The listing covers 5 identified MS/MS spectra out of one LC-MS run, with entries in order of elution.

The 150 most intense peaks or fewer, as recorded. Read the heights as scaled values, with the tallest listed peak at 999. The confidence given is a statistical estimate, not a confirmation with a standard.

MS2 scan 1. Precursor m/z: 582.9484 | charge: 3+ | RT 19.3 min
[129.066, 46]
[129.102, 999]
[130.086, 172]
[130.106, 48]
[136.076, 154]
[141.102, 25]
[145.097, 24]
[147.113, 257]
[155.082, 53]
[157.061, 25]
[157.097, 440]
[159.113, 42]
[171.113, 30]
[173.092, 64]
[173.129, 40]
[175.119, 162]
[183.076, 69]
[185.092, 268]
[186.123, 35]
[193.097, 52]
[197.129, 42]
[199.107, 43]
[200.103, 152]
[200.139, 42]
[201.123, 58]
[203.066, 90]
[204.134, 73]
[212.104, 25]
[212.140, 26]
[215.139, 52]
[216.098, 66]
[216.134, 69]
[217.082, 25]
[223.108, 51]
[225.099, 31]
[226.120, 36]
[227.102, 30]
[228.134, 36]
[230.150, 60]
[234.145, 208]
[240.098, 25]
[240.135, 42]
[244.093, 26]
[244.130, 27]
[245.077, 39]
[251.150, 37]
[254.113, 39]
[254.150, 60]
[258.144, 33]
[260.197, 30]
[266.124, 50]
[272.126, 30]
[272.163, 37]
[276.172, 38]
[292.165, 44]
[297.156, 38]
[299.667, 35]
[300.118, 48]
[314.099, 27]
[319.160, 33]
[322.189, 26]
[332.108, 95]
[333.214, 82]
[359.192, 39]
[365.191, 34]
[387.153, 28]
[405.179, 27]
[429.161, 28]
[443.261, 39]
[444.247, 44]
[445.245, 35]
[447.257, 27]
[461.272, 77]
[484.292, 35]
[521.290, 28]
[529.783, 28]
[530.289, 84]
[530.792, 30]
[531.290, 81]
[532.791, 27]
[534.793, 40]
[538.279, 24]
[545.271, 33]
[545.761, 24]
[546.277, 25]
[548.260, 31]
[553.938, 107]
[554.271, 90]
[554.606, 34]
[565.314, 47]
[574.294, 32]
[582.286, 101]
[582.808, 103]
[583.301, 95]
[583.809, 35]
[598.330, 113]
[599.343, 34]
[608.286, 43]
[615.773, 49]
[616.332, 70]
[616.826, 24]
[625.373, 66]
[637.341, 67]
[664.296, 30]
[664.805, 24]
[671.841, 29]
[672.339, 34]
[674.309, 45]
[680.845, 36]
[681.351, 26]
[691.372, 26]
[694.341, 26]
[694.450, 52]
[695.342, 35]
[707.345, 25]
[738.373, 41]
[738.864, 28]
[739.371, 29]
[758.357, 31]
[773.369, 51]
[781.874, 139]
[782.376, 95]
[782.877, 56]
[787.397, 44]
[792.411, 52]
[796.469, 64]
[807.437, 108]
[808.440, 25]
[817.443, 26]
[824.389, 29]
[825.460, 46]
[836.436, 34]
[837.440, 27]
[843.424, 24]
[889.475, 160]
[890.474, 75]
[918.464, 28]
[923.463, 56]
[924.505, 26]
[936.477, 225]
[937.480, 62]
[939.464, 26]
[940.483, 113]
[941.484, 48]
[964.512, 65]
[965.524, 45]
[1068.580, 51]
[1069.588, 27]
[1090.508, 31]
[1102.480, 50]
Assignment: SPSDEYKDNLHQVSK (confidence 99%)
Assignments:
129.102: y1-H2O
130.086: y1-NH3
130.106: y1-H2O iso1
136.076: Imm-Y
147.113: y1
157.097: a2
185.092: b2
216.134: y2-H2O
234.145: y2
244.130: a3
254.113: b3-H2O
272.126: b3
299.667: y5++
300.118: internal PSD
314.099: internal SDE-H2O
332.108: internal SDE
333.214: y3
365.191: internal NLH
387.153: b4
429.161: internal PSDE
443.261: y4-H2O
444.247: y4-NH3
461.272: y4
534.793: y9++
553.938: y14+++
554.271: y14+++ iso1
554.606: y14+++ iso2
598.330: y5
616.332: y10++
671.841: y11-H2O++
672.339: y11-NH3++
680.845: y11++
681.351: y11++ iso1
773.369: y13-NH3++
781.874: y13++
782.376: y13++ iso1
782.877: y13++ iso2
825.460: y7
923.463: y8-NH3
940.483: y8
941.484: y8 iso1
1068.580: y9
1069.588: y9 iso1

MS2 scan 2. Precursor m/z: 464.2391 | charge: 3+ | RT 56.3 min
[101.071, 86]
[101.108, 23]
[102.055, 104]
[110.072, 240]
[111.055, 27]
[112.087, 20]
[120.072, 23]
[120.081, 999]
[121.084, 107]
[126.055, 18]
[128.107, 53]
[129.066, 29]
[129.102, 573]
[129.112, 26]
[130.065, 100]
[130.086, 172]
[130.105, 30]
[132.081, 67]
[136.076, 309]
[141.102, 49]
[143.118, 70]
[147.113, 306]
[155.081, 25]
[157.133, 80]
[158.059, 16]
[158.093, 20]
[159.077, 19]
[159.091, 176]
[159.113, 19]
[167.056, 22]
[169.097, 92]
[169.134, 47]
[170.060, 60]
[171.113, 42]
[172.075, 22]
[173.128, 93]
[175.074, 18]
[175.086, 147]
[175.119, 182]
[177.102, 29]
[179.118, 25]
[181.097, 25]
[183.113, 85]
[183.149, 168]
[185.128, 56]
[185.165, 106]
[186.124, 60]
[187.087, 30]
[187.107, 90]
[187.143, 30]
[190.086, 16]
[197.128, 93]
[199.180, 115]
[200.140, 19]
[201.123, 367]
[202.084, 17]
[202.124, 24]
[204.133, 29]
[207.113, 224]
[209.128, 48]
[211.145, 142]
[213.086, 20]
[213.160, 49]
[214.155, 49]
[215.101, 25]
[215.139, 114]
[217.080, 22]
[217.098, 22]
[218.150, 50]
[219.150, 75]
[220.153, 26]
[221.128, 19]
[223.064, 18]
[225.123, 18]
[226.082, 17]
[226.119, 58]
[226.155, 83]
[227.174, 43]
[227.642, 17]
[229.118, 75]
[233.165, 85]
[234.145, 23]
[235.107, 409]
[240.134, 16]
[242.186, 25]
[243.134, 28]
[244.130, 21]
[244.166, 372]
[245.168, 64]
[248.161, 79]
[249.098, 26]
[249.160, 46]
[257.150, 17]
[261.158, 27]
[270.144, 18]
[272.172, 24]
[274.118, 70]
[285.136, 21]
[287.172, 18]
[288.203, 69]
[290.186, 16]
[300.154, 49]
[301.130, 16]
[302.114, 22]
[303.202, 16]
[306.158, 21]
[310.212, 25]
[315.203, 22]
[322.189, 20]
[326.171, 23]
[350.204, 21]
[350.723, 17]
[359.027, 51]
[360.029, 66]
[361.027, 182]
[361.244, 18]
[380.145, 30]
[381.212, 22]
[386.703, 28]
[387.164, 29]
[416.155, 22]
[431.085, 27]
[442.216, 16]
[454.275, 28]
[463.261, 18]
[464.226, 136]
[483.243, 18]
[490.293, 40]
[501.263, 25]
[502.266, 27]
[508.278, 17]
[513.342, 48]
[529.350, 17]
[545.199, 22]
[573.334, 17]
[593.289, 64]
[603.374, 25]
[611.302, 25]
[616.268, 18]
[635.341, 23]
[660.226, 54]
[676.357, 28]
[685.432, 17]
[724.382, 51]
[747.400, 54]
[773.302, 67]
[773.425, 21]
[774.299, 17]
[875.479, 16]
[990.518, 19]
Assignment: VDWDKAWEITK (confidence 90%)
Assignments:
101.108: Imm-K
102.055: Imm-E
129.102: y1-H2O
130.086: y1-NH3
147.113: y1
159.091: Imm-W
187.107: a2
215.101: b2
248.161: y2
361.244: y3
442.216: b7-H2O++
490.293: y4
676.357: y5
747.400: y6
875.479: y7
990.518: y8

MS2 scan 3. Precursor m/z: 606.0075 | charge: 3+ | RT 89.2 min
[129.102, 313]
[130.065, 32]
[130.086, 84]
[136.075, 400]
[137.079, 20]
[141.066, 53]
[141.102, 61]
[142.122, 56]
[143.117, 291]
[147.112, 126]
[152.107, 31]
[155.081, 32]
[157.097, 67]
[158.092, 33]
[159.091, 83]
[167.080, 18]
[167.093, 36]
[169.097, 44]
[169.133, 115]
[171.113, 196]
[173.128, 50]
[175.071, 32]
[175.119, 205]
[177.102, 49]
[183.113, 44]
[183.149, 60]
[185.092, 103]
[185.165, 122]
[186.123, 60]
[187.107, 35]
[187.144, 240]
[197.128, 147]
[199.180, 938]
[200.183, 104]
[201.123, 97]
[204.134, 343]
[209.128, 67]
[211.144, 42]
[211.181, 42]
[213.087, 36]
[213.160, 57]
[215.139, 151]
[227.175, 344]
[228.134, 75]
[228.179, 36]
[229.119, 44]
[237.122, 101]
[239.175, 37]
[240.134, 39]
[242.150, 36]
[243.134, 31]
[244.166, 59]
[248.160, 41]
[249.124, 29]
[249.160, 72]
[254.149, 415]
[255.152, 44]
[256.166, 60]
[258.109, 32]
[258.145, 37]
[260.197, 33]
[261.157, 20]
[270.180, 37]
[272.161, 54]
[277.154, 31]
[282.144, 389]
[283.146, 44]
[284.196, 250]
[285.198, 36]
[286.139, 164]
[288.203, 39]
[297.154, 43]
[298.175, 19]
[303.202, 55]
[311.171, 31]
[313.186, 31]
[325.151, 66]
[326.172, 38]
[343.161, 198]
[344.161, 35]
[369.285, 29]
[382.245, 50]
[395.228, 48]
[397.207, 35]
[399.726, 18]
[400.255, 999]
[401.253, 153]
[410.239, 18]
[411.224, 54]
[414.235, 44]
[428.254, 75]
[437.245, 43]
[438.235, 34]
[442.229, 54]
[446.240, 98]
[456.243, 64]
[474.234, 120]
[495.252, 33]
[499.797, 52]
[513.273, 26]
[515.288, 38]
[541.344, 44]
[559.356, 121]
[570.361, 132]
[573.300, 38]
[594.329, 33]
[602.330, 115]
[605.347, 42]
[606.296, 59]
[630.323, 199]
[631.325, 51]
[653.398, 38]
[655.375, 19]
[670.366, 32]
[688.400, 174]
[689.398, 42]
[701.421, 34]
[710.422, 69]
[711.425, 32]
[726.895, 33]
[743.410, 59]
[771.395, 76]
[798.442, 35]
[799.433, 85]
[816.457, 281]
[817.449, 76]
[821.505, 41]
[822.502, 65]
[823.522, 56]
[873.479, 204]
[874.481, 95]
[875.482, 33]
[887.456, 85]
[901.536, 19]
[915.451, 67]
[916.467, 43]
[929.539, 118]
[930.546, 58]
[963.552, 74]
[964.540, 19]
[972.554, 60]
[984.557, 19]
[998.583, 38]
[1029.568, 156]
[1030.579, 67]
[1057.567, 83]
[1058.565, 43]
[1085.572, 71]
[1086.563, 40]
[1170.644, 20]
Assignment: GIFVHRYRDAIAEIR (confidence 85%)
Assignments:
136.075: Imm-Y
137.079: Imm-Y iso1
143.117: a2
158.092: y1-NH3
171.113: b2
175.119: y1
209.128: y3++
288.203: y2
437.245: b7++
515.288: b8++
655.375: y6-NH3
710.422: b6
711.425: b6 iso1
873.479: b7
874.481: b7 iso1
875.482: b7 iso2
1029.568: b8
1030.579: b8 iso1

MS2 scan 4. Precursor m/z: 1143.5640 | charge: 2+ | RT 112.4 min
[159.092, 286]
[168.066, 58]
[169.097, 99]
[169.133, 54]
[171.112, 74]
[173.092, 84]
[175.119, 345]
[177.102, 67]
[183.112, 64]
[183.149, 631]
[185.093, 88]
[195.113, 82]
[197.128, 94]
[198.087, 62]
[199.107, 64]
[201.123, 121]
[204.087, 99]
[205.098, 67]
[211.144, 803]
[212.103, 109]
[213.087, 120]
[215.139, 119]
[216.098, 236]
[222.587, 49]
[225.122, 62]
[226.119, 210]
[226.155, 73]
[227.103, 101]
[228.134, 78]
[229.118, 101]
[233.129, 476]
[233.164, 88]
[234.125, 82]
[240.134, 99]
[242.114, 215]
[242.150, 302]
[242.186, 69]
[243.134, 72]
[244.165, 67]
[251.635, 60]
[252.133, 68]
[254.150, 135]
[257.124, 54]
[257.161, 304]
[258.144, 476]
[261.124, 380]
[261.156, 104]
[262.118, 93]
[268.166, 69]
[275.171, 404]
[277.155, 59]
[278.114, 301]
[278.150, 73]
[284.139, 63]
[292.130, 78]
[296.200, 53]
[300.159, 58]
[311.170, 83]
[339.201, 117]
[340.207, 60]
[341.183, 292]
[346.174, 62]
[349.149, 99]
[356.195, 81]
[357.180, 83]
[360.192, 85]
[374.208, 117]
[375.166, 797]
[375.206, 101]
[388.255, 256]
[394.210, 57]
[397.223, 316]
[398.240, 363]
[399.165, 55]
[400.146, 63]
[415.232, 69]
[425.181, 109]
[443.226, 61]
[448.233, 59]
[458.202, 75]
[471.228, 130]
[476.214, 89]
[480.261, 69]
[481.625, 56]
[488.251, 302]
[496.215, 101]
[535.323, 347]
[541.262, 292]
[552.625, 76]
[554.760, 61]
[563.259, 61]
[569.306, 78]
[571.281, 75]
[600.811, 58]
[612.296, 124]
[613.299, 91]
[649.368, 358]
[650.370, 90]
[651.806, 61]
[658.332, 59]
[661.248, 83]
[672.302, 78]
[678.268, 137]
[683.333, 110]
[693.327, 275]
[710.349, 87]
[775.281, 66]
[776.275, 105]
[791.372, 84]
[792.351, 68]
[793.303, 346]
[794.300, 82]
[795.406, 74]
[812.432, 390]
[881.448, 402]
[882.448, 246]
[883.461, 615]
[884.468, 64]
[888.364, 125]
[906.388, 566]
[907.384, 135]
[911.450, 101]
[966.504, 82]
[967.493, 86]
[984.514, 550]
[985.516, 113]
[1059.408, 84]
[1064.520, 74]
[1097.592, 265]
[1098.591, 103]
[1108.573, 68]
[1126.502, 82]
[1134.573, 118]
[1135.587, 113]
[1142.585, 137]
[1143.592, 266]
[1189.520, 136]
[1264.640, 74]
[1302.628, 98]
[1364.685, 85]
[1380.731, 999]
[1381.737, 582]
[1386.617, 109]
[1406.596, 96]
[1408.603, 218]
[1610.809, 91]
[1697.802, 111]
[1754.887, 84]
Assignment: LPYNTSDDPWLTAYNFLQK (confidence 99%)
Assignments:
159.092: Imm-W
173.092: internal TA
183.149: a2
185.093: internal DP-CO
197.128: internal LT-H2O
198.087: internal NT-H2O
211.144: b2
213.087: internal DP
215.139: internal LT
216.098: internal NT
233.129: internal PY-CO
234.125: internal NF-CO
242.150: internal LQ
257.161: y2-H2O
258.144: y2-NH3
261.124: internal PY
262.118: internal NF
275.171: y2
278.114: internal YN
284.139: internal PW
349.149: internal AYN
356.195: b3-H2O
374.208: b3
375.166: internal PYN
388.255: y3
397.223: internal PWL
399.165: internal DPW
425.181: internal YNF
471.228: b4-NH3
476.214: internal PYNT
488.251: b4
535.323: y4
569.306: internal PWLTA
571.281: b5-H2O
649.368: y5
650.370: y5 iso1
678.268: internal PYNTSD
795.406: y6-NH3
812.432: y6
883.461: y7
884.468: y7 iso1
888.364: b8-H2O
906.388: b8
907.384: b8 iso1
966.504: y8-H2O
967.493: y8-NH3
984.514: y8
985.516: y8 iso1
1097.592: y9
1098.591: y9 iso1
1189.520: b10
1380.731: y11
1381.737: y11 iso1
1386.617: b12-NH3
1610.809: y13
1697.802: y14

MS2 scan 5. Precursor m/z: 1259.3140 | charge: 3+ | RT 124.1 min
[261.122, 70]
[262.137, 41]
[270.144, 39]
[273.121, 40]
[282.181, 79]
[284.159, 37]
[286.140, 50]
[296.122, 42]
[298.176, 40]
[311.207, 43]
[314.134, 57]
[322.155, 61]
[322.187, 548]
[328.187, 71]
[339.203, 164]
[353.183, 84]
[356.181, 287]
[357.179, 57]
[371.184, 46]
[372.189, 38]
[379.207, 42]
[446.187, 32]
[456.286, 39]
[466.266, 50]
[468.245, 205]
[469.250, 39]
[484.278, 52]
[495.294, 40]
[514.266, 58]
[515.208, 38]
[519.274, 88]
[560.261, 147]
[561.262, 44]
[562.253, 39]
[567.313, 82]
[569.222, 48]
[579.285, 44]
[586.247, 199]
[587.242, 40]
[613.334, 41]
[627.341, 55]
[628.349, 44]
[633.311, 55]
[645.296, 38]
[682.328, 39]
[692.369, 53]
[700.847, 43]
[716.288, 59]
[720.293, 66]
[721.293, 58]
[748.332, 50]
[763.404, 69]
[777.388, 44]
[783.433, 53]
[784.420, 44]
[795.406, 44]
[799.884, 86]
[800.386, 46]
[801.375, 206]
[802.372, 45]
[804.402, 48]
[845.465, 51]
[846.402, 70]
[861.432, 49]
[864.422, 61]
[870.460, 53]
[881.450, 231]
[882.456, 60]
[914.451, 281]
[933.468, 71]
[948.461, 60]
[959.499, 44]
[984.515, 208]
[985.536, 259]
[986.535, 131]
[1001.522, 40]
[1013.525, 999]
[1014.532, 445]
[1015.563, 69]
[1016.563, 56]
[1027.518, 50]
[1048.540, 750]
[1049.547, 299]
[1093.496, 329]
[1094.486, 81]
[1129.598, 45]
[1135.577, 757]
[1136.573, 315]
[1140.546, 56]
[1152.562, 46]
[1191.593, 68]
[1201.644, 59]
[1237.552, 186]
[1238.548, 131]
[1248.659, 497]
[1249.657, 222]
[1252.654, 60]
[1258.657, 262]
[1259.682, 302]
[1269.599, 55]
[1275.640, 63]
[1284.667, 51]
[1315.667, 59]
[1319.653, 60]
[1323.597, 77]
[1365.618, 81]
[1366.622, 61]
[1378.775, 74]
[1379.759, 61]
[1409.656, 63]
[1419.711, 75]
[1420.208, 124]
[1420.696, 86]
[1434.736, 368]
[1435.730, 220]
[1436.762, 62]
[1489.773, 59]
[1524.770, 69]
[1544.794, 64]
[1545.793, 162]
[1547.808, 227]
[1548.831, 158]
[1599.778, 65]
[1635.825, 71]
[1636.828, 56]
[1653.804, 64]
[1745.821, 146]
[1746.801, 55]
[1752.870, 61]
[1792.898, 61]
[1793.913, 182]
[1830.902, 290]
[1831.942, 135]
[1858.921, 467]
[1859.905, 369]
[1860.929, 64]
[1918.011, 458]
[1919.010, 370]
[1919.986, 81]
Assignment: TEAVREDLVPSESNAFLPSSVLWLSPSTALAADFR (confidence 90%)
Assignments:
273.121: internal SNA
284.159: internal VPS
286.140: internal PST
296.122: internal PSE-H2O
298.176: internal LPS
314.134: internal PSE
322.187: y2
328.187: internal DLV
484.278: internal PSSVL
515.208: internal PSESN
562.253: y5-NH3
579.285: y5
586.247: internal PSESNA
692.369: y6
763.404: y7
799.884: b15++
800.386: b15++ iso1
801.375: b7
802.372: b7 iso1
864.422: b16-H2O++
914.451: b8
933.468: y9-H2O
959.499: y18++
985.536: a9
986.535: a9 iso1
1013.525: b9
1014.532: b9 iso1
1048.540: y10
1049.547: y10 iso1
1135.577: y11
1136.573: y11 iso1
1248.659: y12
1249.657: y12 iso1
1434.736: y13
1435.730: y13 iso1
1545.793: y29++
1547.808: y14
1745.821: b16
1792.898: b34-NH3++
1858.921: b17
1918.011: y18
1919.010: y18 iso1

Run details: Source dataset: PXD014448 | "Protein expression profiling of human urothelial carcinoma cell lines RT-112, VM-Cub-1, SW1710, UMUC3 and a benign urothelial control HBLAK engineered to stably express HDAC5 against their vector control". The sample was sourced from Homo sapiens. Cells lysed in urea/thiourea/CHAPS buffer, proteins stacked in acrylamide gel, in-gel trypsin digestion; label-free LC-MS on Ultimate 3000 RSLC with 2 h gradient and Q Exactive Plus, data-dependent top10; MaxQuant LFQ. Recorded for this sample: strain: UM-UC-3; material: cultured cells; genotype: HDAC5 overexpression (lentiviral); health: urothelial carcinoma; medium: DMEM GlutaMAX with 10% fetal calf serum. Cleaved with trypsin. The data were collected using HCD fragmentation.